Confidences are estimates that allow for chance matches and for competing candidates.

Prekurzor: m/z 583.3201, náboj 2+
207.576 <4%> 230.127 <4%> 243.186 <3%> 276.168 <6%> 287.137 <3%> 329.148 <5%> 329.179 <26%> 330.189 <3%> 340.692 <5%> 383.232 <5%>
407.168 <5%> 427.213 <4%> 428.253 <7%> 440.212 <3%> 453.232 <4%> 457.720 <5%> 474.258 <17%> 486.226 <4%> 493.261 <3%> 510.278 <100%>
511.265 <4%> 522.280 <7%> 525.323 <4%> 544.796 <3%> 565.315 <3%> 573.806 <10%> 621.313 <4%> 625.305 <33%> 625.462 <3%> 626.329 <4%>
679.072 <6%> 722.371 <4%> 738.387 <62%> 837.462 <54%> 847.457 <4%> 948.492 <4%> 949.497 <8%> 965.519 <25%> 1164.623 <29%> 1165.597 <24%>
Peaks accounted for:
276.17 y2+
329.18 b3+
428.25 b4+
474.26 y8-H2O++
493.26 y4-NH3+
510.28 y4+
625.31 y5+
738.39 y6+
837.46 y7+
948.49 y8-NH3+
965.52 y8+
Rank 1: SLQVIDPHTR
Certainty: almost certain, 99%
Lower-ranked matches: nothing close
Chemical formula: C50H84N16O16

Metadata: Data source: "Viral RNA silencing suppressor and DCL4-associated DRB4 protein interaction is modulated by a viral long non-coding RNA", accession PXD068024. Sample: Nicotiana benthamiana. Sample conditions: material: leaf; treatment: TurboID-EYFP-p14 (bait); extract: streptavidin enrichment of biotinylated proteins; dose: 200 µM biotin; time: 40 h post-infiltration plus 6 h biotin; method: timsTOF Pro 2, DDA. Enzyme: trypsin.